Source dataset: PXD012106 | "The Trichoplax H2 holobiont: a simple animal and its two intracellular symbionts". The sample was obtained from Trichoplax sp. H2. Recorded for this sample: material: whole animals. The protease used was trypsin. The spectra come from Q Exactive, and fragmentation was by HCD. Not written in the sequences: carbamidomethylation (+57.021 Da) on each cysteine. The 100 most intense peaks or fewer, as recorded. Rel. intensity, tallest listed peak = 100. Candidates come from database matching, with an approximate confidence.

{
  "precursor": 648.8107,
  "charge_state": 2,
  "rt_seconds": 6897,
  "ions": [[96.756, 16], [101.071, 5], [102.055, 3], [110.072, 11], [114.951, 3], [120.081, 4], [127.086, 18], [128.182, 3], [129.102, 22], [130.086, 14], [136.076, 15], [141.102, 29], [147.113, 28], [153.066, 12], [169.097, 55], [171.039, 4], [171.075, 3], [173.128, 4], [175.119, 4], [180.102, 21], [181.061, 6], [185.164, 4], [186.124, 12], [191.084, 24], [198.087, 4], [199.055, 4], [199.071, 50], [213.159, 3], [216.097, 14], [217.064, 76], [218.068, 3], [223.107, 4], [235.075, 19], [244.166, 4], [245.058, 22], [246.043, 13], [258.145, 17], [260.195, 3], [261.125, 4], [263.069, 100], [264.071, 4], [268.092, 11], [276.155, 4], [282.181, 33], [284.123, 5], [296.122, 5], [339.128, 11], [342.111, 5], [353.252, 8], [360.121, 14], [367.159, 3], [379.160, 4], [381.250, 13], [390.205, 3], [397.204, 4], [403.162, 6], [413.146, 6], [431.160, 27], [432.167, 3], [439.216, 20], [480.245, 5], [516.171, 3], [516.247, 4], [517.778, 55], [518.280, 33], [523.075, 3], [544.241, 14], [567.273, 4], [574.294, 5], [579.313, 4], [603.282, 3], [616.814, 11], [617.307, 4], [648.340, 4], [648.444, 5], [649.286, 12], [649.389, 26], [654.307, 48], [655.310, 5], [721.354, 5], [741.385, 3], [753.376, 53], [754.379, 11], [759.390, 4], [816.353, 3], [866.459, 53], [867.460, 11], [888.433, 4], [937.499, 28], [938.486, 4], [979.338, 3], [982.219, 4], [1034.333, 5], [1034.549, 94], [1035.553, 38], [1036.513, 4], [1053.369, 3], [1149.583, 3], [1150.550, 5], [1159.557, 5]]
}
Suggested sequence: M(ox)DPALVSQYEK, probability 0.99
Molecular formula: C56H89N13O20S
Intensity explained: 72%
Bond coverage: 10 of 10
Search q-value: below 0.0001
Source protein: GTP-binding nuclear protein (TRIADDRAFT_50649, B3S4L7)
Observed mass: 1295.607 Da
Order taken from the database: none
Fragment annotation:
- 147.113: y1
- 276.155: y2
- 439.216: y3
- 567.273: y4
- 654.307: y5
- 753.376: y6
- 866.459: y7
- 937.499: y8
- 1034.549: y9
- 517.778: y9(2+)
- 1149.583: y10
- 263.069: b2
- 360.121: b3
- 431.160: b4
- 544.241: b5
- 129.102: y1-18
- 130.086: y1-17
- 258.145: y2-18
- 199.071: b2-64
- 245.058: b2-18
- 296.122: b3-64
- 342.111: b3-18
- 367.159: b4-64
- 413.146: b4-18
- 480.245: b5-64
- 579.313: b6-64
- 235.075: a2
- 403.162: a4
- 516.247: a5
- 616.814: p-64(2+)
- 141.102: int(PA-28)
- 169.097: int(PA)
- 185.164: int(LV-28)
- 198.087: int(SQ-18)
- 213.159: int(LV)
- 216.097: int(SQ)
- 282.181: int(PAL)
- 284.123: int(DPA)
- 379.160: int(SQY)
- 381.250: int(PALV)
- 397.204: int(DPAL)
- 101.071: immonium Q
- 102.055: immonium E
- 136.076: immonium Y
- 264.071: b2 iso1
- 432.167: b4 iso1
- 518.280: y9(2+) iso1
- 655.310: y5 iso1
- 754.379: y6 iso1
- 867.460: y7 iso1
- 1035.553: y9 iso1